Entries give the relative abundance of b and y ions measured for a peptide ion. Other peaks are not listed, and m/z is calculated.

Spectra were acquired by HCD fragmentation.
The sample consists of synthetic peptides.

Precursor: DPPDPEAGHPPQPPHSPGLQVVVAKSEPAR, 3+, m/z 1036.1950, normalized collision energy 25
213.087|134 b2+
310.140|137 b3+
343.209|109 y3+
425.167|130 b4+
472.251|33 y4+
559.283|56 y5+
687.378|38 y6+
722.299|35 b7+
725.922|149 y14++
758.416|97 y7+
769.438|74 y15++
785.358|35 b15++
828.874|110 b16++
857.484|104 y8+
905.911|48 b18++
916.380|276 b9+
935.021|633 y18++
956.552|126 y9+
1026.482|98 b20++
1055.621|84 y10+
1096.103|999 y21++
1164.632|58 y22++
1183.679|74 y11+
1193.143|62 y23++
1228.661|111 y24++
1238.544|113 b12+
1341.709|244 y26++
1399.223|45 y27++
1447.749|131 y28++
1450.838|276 y14+
1537.870|53 y15+
1869.034|36 y18+

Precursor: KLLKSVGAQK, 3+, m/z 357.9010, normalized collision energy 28
147.113|321 y1+
242.186|254 b2+
275.171|125 y2+
346.208|177 y3+
359.216|229 y7++
403.230|999 y4+
415.758|270 y8++
472.300|336 y9++
589.330|584 y6+
717.425|400 y7+

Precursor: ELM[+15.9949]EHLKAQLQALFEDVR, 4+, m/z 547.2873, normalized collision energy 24
175.119|23 y1+
243.134|12 b2+
274.187|178 y2+
333.166|244 y5++
389.214|144 y3+
389.708|92 y6++
446.568|58 b11+++
449.229|11 b7++
470.247|138 b12+++
489.256|11 y8++
507.941|25 b13+++
518.257|430 y4+
548.776|10 b9++
605.318|75 b10++
648.672|21 y16+++
665.325|999 y5+
669.348|84 b11++
686.366|13 y17+++
704.866|607 b12++
761.408|273 b13++
769.355|17 b6+
778.409|130 y6+
834.943|40 b14++
849.446|145 y7+

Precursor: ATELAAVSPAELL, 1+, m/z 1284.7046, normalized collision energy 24
132.102|1 y1+
245.186|4 y2+
302.135|10 b3+
374.229|12 y3+
415.219|39 b4+
445.266|4 y4+
486.256|107 b5+
542.318|836 y5+
557.293|365 b6+
629.350|999 y6+
656.361|637 b7+
728.419|127 y7+
743.393|582 b8+
799.456|107 y8+
840.446|27 b9+
870.493|48 y9+
911.483|61 b10+
983.577|25 y10+
1040.526|190 b11+
1112.620|10 y11+
1153.610|250 b12+